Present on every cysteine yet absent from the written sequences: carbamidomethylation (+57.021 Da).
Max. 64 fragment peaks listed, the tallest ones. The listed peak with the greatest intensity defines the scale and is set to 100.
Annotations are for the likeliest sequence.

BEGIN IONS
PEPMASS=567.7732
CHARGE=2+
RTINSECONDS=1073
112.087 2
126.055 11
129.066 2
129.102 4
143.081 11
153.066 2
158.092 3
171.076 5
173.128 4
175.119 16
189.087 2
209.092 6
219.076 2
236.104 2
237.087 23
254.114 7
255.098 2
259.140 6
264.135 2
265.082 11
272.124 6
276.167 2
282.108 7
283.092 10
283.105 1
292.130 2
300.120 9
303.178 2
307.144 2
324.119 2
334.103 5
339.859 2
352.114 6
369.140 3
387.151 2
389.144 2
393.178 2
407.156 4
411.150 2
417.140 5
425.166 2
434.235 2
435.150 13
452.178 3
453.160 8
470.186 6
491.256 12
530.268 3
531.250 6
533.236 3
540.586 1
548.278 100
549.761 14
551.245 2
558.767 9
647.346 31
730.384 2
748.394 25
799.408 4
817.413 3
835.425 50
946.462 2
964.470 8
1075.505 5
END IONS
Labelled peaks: 175.119 is y(1), 276.167 is y(2), 434.235 is y(4), 491.256 is y(5), 548.278 is y(6), 647.346 is y(7), 748.394 is y(8), 835.425 is y(9), 964.470 is y(10), 171.076 is b(1), 300.120 is b(2), 387.151 is b(3), 158.092 is y(1)-NH3, 259.140 is y(2)-NH3, 530.268 is y(6)-H2O, 531.250 is y(6)-NH3, 730.384 is y(8)-H2O, 817.413 is y(9)-H2O, 946.462 is y(10)-H2O, 282.108 is b(2)-H2O, 283.092 is b(2)-NH3, 369.140 is b(3)-H2O, 470.186 is b(4)-H2O, 143.081 is a(1), 272.124 is a(2), 558.767 is parent-H2O^2, 189.087 is internal ST, 112.087 is immonium R-NH3
Best hit: [+42.0106]-QESTVGGGTTR (confident, 99%)
Mods: acetylation on the N-terminus
Error: +0.5 ppm
Explained intensity: 67%
Bond coverage: 9 of 10
From protein: Collagen alpha-1(XIV) chain (COL14A1, Q05707)
Protein's organism: Homo sapiens
Observed mass: 1133.532 Da
Order not shown by the fragments: G8-T9

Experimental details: Sample from Homo sapiens. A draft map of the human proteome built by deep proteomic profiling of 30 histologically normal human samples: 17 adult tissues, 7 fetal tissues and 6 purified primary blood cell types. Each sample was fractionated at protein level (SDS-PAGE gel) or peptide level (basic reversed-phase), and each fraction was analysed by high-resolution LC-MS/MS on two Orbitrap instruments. Sample details: clinical group: histologically normal; time: adult; material: testis; extract: SDS-PAGE gel protein fractionation; method: gel fractionation, LTQ Orbitrap Elite; fraction: 03. The digestion used trypsin. Fragmentation: HCD.